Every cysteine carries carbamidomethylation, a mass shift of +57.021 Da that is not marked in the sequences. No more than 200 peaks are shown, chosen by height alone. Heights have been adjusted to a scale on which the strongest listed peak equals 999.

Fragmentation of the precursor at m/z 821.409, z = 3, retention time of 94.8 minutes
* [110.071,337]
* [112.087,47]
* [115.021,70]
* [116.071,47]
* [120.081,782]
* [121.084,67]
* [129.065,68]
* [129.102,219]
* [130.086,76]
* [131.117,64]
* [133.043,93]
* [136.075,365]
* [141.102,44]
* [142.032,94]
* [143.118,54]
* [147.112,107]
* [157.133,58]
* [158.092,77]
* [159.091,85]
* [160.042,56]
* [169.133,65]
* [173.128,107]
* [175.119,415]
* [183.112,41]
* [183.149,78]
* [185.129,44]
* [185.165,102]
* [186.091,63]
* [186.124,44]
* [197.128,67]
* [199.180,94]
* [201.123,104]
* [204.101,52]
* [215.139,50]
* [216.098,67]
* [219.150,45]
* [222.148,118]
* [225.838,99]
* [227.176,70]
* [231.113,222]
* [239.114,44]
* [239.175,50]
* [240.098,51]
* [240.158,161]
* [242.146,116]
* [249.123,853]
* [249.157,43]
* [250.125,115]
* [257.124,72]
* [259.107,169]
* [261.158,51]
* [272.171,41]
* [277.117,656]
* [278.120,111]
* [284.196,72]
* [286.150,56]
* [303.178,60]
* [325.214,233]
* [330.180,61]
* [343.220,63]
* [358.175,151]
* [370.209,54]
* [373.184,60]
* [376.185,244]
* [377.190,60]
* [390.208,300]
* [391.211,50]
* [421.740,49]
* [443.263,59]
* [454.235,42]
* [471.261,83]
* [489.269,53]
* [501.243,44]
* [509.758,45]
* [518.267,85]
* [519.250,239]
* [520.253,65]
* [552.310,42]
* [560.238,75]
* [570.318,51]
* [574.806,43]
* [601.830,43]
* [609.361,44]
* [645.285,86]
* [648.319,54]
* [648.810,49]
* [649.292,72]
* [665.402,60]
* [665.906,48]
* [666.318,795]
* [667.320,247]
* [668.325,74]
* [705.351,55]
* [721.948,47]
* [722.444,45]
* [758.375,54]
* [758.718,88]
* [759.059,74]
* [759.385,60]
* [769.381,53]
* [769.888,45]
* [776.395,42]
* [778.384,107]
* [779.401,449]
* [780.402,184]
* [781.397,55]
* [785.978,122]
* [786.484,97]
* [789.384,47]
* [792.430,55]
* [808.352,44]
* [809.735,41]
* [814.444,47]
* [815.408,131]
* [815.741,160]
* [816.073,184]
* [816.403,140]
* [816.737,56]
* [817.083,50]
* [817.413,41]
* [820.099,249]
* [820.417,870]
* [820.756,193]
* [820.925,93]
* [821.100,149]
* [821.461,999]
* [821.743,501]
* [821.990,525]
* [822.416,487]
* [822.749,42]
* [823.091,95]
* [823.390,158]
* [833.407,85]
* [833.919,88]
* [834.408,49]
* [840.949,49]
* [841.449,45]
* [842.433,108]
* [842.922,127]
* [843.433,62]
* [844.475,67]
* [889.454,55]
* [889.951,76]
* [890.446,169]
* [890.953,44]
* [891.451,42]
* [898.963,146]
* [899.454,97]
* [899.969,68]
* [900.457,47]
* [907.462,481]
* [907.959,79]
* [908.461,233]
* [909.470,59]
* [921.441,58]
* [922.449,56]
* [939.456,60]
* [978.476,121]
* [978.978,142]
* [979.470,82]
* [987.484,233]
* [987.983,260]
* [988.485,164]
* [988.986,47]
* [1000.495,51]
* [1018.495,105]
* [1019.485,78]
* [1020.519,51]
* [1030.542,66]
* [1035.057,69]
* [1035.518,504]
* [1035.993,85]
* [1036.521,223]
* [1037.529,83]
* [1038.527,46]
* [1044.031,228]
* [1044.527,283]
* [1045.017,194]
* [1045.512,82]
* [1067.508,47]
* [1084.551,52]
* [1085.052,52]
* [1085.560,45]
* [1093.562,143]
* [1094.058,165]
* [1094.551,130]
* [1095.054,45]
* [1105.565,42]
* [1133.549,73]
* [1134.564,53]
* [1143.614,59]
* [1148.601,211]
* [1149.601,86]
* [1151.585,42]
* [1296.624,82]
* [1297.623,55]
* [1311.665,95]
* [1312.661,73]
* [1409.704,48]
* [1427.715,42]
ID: EFVICDKYLQQIFESQRMK
Est. probability: 99%
Alternative assignments: none found
Formula: C110H172N28O32S2 | Theoretical neutral mass: 2461.2134 Da | Intensity explained: 37% | Cleavages seen: 8 of 18 | Taxon: Homo sapiens | Measured neutral mass: 2461.205 Da
Fragment annotation: 112.087 [Imm-R-NH3], 120.081 [Imm-F], 121.084 [Imm-F isotope], 129.102 [y1-H2O], 130.086 [y1-NH3], 133.043 [Imm-C(cam)], 136.075 [Imm-Y], 147.112 [y1], 216.098 [internal-SQ], 249.123 [a2], 250.125 [a2 isotope], 257.124 [internal-QQ], 259.107 [b2-H2O], 261.158 [internal-IF], 277.117 [b2], 278.120 [b2 isotope], 358.175 [b3-H2O], 370.209 [internal-LQQ], 376.185 [b3], 377.190 [b3 isotope], 471.261 [b4-H2O], 489.269 [b4], 501.243 [internal-ESQR], 648.810 [b10²⁺], 649.292 [b5], 769.381 [b12²⁺], 769.888 [b12²⁺ isotope], 778.384 [y6], 815.408 [precursor-H2O³⁺], 815.741 [precursor-H2O³⁺ isotope], 816.073 [precursor-H2O³⁺ 2nd isotope], 816.403 [precursor-H2O³⁺ 3rd isotope], 840.949 [y13-H2O²⁺], 841.449 [y13-H2O²⁺ isotope], 842.922 [b13²⁺], 898.963 [y14-NH3²⁺], 907.462 [y14²⁺], 907.959 [y14²⁺ isotope], 978.476 [y15-H2O²⁺], 978.978 [y15-H2O²⁺ isotope], 987.484 [y15²⁺], 987.983 [y15²⁺ isotope], 988.485 [y15²⁺ 2nd isotope], 988.986 [y15²⁺ 3rd isotope], 1020.519 [y8-H2O], 1035.518 [y16-NH3²⁺], 1044.031 [y16²⁺], 1044.527 [y16²⁺ isotope], 1084.551 [y17-H2O²⁺], 1085.052 [y17-H2O²⁺ isotope], 1085.560 [y17-H2O²⁺ 2nd isotope], 1093.562 [y17²⁺], 1094.058 [y17²⁺ isotope], 1094.551 [y17²⁺ 2nd isotope], 1095.054 [y17²⁺ 3rd isotope], 1148.601 [y9-H2O], 1149.601 [y9-H2O isotope], 1296.624 [b10], 1297.623 [b10 isotope]

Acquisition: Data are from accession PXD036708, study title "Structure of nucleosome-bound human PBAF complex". This one is from Homo sapiens. Sample conditions: strain: Expi293F; material: purified recombinant PBAF complex bound to acetylated nucleosome; treatment: DSS cross-linking with ADP-BeF3. Protein digestion was performed with trypsin. MS2 spectra: HCD, acquired on Q Exactive.